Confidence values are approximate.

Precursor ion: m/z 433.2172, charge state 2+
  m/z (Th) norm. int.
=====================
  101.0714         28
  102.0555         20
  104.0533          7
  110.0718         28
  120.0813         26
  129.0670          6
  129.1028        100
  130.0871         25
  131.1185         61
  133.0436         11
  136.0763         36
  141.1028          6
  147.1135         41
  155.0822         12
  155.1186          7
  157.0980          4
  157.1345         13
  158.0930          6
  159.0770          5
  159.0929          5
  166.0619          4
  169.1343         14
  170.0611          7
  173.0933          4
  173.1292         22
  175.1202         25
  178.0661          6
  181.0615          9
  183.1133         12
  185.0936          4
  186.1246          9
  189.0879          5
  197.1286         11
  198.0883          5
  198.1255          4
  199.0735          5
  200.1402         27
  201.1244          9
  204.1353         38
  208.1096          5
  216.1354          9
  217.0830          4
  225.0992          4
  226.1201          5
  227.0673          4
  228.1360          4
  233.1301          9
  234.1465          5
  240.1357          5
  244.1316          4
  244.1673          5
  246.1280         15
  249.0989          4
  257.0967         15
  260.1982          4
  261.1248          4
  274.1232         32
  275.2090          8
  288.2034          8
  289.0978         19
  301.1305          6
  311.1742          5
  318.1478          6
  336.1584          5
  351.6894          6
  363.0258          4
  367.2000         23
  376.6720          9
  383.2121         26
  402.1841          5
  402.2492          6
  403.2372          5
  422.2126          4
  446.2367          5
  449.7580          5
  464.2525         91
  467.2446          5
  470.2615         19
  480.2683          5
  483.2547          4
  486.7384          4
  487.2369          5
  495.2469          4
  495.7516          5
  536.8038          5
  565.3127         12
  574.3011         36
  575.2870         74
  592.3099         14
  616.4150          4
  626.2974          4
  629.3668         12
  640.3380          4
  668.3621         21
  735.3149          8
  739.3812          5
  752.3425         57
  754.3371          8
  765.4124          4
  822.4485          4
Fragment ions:
| m/z | ion |
|---|---|
| 129.1028 | y1-H2O |
| 464.2525 | y4 |
| 575.2870 | y5-NH3 |
| 752.3425 | y6 |
| 147.1135 | y1 |
| 204.1353 | y2 |
| 136.0763 | Imm-Y |
| 274.1232 | b2 |
| 101.0714 | Imm-Q |
| 130.0871 | y1-NH3 |
| 367.2000 | y3 |
| 246.1280 | a2 |
| 592.3099 | y5 |
| 133.0436 | Imm-C(cam) |
| 376.6720 | y6++ |
| 186.1246 | y2-H2O |
| 735.3149 | y6-NH3 |
| 318.1478 | internal PYG |
| 402.1841 | b3 |
Match: LC(+57.02)QPYGK (secure)
Mods: carbamidomethylation on C2
Monoisotopic mass: 864.4164 Da
Explained intensity: 46%
Bond coverage: 6 of 6
Order taken from the database: none

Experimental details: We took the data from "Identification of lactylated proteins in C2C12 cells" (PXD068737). Taxon: Mus musculus. Experimental condition: strain: C2C12; material: cells; treatment: lactate; dose: 50 mM; extract: anti-lactyl-lysine immunoprecipitation. Cleavage enzyme: trypsin. Acquisition: HCD on Orbitrap Exploris 480.